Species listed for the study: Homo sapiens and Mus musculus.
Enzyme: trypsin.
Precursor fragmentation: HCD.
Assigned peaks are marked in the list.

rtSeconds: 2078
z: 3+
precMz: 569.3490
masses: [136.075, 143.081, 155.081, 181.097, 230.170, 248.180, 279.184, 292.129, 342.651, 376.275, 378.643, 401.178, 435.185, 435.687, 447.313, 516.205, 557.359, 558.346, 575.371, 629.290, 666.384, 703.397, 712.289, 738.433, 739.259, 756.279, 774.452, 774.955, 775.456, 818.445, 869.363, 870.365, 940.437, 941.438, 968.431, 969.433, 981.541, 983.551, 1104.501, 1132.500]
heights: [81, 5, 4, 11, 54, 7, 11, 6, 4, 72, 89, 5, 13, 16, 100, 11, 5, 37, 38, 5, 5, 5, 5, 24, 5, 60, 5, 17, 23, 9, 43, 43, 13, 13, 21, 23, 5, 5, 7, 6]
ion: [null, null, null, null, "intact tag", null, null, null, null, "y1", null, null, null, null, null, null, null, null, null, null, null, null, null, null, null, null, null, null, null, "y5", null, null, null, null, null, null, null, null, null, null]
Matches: {"[TMT6plex]-SLTK[TMT6plex]PETDK[TMT6plex]": "90%"}
Formula: C67[13C]12H135N14[15N]3O23
Theoretical neutral mass: 1705.0230 Da
Error: +1.2 ppm
Organism: Mus musculus
Order taken from the database: S1-K4, P5-D8